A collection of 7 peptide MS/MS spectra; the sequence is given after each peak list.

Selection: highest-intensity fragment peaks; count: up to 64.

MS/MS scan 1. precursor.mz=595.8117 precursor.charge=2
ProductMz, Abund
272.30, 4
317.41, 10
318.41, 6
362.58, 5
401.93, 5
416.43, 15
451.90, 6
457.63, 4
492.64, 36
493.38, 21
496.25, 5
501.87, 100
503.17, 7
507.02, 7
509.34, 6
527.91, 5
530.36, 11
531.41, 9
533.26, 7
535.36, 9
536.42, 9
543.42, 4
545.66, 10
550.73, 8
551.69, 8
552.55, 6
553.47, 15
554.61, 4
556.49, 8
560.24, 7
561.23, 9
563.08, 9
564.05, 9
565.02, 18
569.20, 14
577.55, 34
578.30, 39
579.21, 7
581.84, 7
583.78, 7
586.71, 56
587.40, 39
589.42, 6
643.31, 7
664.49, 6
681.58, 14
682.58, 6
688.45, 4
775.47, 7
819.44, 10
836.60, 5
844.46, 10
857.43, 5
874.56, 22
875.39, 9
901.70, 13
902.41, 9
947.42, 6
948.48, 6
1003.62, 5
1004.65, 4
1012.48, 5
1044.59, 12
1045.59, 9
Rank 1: TSTGYQHVGIK
ID confidence: 99%
Peak assignments:
m/z 272.30: b3-18
m/z 317.41: y3
m/z 416.43: y4
m/z 501.87: y9^2
m/z 536.42: y5-17 or y10-18^2
m/z 545.66: y10^2
m/z 553.47: y5
m/z 554.61: y5 M+1
m/z 586.71: parent-18^2
m/z 664.49: y6-17
m/z 681.58: y6
m/z 682.58: y6 M+1
m/z 775.47: b7
m/z 844.46: y7
m/z 857.43: b8-17
m/z 874.56: b8
m/z 875.39: b8 M+1
m/z 901.70: y8
m/z 1044.59: b10
m/z 1045.59: b10 M+1

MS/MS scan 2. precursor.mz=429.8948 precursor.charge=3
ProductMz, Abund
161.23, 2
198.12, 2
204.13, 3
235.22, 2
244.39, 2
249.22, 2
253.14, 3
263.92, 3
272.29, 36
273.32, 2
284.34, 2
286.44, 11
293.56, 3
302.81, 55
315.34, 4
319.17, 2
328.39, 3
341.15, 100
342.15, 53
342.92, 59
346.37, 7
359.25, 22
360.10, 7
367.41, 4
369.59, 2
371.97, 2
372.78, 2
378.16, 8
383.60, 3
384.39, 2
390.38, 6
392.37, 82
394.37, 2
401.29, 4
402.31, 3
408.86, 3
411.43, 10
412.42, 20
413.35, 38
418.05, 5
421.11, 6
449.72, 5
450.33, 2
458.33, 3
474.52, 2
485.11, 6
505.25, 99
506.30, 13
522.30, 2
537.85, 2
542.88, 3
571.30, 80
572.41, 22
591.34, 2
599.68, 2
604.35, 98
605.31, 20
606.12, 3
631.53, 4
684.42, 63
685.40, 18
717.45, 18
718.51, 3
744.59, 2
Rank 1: RDWLLVDADGK
ID confidence: 99%
Peak assignments:
m/z 204.13: y2
m/z 253.14: y5^2
m/z 272.29: b2
m/z 286.44: b4^2
m/z 302.81: y6^2
m/z 319.17: y3
m/z 342.92: b5^2
m/z 359.25: y7^2
m/z 390.38: y4
m/z 392.37: b6^2
m/z 458.33: b3
m/z 505.25: y5
m/z 506.30: y5 M+1
m/z 542.88: b9^2
m/z 571.30: b10^2 or b4
m/z 604.35: y6
m/z 605.31: y6 M+1
m/z 684.42: b5
m/z 685.40: b5 M+1
m/z 717.45: y7
m/z 718.51: y7 M+1

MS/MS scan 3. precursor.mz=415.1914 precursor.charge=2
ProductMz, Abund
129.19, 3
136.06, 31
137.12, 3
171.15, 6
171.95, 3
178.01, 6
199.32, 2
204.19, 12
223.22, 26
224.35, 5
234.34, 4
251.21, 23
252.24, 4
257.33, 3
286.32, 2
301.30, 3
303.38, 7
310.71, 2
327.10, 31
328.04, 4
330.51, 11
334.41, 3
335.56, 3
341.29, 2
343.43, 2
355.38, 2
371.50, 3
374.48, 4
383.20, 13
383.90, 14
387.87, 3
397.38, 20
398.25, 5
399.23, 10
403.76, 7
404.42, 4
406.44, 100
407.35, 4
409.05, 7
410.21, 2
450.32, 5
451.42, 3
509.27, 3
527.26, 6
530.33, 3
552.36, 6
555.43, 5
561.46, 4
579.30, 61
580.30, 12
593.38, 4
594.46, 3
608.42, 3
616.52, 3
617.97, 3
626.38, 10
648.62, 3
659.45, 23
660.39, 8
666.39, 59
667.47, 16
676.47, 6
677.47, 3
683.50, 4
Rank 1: YSEM[Oxidation]VGK
ID confidence: 99%
Peak assignments:
m/z 129.19: y1-18
m/z 204.19: y2
m/z 223.22: a2
m/z 251.21: b2
m/z 303.38: y3
m/z 406.44: parent-18^2
m/z 450.32: y4
m/z 509.27: b4-18
m/z 527.26: b4
m/z 579.30: y5
m/z 580.30: y5 M+1
m/z 626.38: b5
m/z 666.39: y6
m/z 667.47: y6 M+1

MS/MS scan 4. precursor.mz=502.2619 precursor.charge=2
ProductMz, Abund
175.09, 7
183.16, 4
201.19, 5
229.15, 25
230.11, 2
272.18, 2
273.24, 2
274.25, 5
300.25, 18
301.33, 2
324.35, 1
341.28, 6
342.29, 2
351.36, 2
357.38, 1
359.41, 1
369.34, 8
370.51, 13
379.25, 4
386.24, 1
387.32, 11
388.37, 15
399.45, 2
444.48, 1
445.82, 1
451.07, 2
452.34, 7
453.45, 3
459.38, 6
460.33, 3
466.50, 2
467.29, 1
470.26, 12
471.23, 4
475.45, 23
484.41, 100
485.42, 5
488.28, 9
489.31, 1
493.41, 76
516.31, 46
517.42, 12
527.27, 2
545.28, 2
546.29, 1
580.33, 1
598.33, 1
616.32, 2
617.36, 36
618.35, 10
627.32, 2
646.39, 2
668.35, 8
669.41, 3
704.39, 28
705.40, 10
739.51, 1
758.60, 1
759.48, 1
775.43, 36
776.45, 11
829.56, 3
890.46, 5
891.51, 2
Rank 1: LDASTGANVR
ID confidence: 99%
Peak assignments:
m/z 175.09: y1
m/z 201.19: a2
m/z 229.15: b2
m/z 272.18: a3
m/z 274.25: y2
m/z 300.25: b3
m/z 369.34: b4-18
m/z 379.25: y8-18^2
m/z 387.32: b4
m/z 388.37: y3 or y8^2
m/z 459.38: y4
m/z 470.26: b5-18
m/z 471.23: b5-18 M+1
m/z 488.28: b5
m/z 489.31: b5 M+1
m/z 493.41: parent-18^2
m/z 516.31: y5
m/z 517.42: y5 M+1
m/z 527.27: b6-18
m/z 616.32: b7
m/z 617.36: y6
m/z 618.35: y6 M+1
m/z 704.39: y7
m/z 705.40: y7 M+1
m/z 775.43: y8
m/z 776.45: y8 M+1
m/z 829.56: b9
m/z 890.46: y9
m/z 891.51: y9 M+1

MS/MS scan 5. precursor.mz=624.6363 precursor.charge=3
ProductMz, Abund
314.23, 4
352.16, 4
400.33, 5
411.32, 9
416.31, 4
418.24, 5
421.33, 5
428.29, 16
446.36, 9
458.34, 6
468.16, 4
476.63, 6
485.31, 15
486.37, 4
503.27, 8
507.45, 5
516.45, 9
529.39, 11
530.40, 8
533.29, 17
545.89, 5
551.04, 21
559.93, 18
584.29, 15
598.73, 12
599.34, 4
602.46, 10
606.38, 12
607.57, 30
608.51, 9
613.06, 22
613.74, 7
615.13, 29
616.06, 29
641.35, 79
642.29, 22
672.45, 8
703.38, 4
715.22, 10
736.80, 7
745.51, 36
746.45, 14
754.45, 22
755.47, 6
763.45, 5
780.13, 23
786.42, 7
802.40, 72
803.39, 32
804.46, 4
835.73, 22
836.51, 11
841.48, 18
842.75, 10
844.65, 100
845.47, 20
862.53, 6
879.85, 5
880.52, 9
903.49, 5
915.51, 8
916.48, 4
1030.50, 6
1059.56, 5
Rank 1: LAESKPYNQSIGYMDR
ID confidence: 99%
Peak assignments:
m/z 314.23: b3
m/z 485.31: y8^2
m/z 516.45: b9^2
m/z 529.39: b5
m/z 551.04: b10-18^2
m/z 559.93: b10^2
m/z 584.29: y4
m/z 607.57: b11-18^2
m/z 641.35: y5
m/z 642.29: y5 M+1
m/z 672.45: y11^2
m/z 754.45: y6
m/z 755.47: y6 M+1
m/z 780.13: y13^2
m/z 841.48: y7
m/z 844.65: y14^2
m/z 903.49: b8

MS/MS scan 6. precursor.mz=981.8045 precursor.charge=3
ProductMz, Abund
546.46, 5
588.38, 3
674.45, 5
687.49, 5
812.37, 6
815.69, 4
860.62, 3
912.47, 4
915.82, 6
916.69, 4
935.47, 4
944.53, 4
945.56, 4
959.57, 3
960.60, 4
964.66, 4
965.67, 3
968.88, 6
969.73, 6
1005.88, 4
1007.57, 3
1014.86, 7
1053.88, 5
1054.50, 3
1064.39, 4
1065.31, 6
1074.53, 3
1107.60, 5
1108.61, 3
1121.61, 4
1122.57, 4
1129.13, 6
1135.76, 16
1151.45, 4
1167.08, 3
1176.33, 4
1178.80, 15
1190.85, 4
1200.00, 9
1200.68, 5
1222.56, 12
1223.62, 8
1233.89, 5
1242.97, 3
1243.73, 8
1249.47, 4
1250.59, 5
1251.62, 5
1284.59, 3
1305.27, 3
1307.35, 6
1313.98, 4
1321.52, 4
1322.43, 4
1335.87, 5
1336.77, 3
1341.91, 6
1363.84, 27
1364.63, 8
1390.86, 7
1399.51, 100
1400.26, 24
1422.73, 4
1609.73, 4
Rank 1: NFNAVQYGLNEATGEIDYEQVEQLAK
ID confidence: 99%
Peak assignments:
m/z 546.46: b5
m/z 588.38: y5
m/z 674.45: b6
m/z 687.49: y6
m/z 815.69: y7
m/z 944.53: y8
m/z 1007.57: b9
m/z 1107.60: y9
m/z 1108.61: y9 M+1
m/z 1121.61: b10
m/z 1122.57: b10 M+1
m/z 1129.13: b20^2
m/z 1135.76: y20^2
m/z 1178.80: b21^2
m/z 1200.00: y21^2
m/z 1222.56: y10
m/z 1223.62: y10 M+1
m/z 1250.59: b11
m/z 1307.35: b23^2
m/z 1335.87: y11
m/z 1336.77: y11 M+1
m/z 1341.91: y24^2
m/z 1363.84: b24^2
m/z 1399.51: b25^2
m/z 1422.73: b13

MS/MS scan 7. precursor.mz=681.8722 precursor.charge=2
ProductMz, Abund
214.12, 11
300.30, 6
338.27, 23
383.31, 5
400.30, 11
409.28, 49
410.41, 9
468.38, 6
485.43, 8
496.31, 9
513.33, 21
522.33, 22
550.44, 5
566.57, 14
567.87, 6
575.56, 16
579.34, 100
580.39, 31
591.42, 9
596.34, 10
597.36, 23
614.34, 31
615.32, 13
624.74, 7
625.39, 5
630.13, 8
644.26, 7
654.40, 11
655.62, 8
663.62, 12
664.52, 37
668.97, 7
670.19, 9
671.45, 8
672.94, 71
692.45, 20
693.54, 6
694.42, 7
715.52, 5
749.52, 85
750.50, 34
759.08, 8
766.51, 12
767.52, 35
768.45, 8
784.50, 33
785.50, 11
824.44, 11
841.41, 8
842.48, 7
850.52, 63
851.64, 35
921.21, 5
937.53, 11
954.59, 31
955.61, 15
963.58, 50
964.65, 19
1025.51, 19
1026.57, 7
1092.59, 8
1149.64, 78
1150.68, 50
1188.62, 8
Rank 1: NVGELTGLGIAYR
ID confidence: 99%
Peak assignments:
m/z 214.12: b2
m/z 338.27: y2
m/z 383.31: b4-17
m/z 400.30: b4
m/z 409.28: y3
m/z 410.41: y3 M+1
m/z 496.31: b5-17
m/z 513.33: b5
m/z 522.33: y4
m/z 575.56: y11^2
m/z 579.34: y5
m/z 580.39: y5 M+1
m/z 596.34: b6-18
m/z 597.36: b6-17
m/z 614.34: b6
m/z 615.32: b6 M+1
m/z 624.74: y12^2
m/z 654.40: b7-17
m/z 671.45: b7
m/z 672.94: parent-18^2
m/z 692.45: y6
m/z 693.54: y6 M+1
m/z 749.52: y7
m/z 750.50: y7 M+1
m/z 766.51: b8-18
m/z 784.50: b8
m/z 785.50: b8 M+1
m/z 824.44: b9-17
m/z 841.41: b9
m/z 850.52: y8
m/z 851.64: y8 M+1
m/z 937.53: b10-17
m/z 954.59: b10
m/z 955.61: b10 M+1
m/z 963.58: y9
m/z 964.65: y9 M+1
m/z 1025.51: b11
m/z 1026.57: b11 M+1
m/z 1092.59: y10
m/z 1149.64: y11
m/z 1150.68: y11 M+1
m/z 1188.62: b12

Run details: Species listed for the study: Bathymodiolus thermophilus and Bathymodiolus azoricus. Sample conditions: material: gill tissue. The enzyme used for digestion was trypsin. The fragment scans are low resolution (about ±0.5 m/z).